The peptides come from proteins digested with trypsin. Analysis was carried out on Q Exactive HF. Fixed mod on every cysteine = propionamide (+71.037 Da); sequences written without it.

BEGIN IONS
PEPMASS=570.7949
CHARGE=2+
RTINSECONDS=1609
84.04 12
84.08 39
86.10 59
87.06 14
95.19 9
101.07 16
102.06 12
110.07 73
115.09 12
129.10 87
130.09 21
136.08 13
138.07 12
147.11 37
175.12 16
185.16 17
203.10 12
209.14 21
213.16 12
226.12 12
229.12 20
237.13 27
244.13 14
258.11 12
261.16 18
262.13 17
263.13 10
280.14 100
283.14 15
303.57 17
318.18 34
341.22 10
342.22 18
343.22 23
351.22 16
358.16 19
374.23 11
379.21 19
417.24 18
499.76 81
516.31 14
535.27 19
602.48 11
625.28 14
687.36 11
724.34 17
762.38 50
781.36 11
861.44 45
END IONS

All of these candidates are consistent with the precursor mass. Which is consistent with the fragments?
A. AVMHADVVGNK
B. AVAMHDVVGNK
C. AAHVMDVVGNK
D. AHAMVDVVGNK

Candidate C: AAHVMDVVGNK. Matched b and y ions per candidate: 8 for A, 8 for B, 13 for C and 10 for D.

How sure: secure, 99%
Peak labels:
- b3, 280.14
- y1-H2O, 129.10
- y9++, 499.76
- imm(H), 110.07
- y7, 762.38
- y8, 861.44
- imm(K-NH3), 84.08
- y1, 147.11
- y3, 318.18
- internal HV, 237.13
- y1-NH3, 130.09
- internal HV-CO, 209.14
- y10++, 535.27
- b4, 379.21
- y2, 261.16
- y4, 417.24
- b7, 724.34
- b3-H2O, 262.13
- a4, 351.22
- y5, 516.31
- imm(N), 87.06
- b6, 625.28
- y2-NH3, 244.13
- a2, 115.09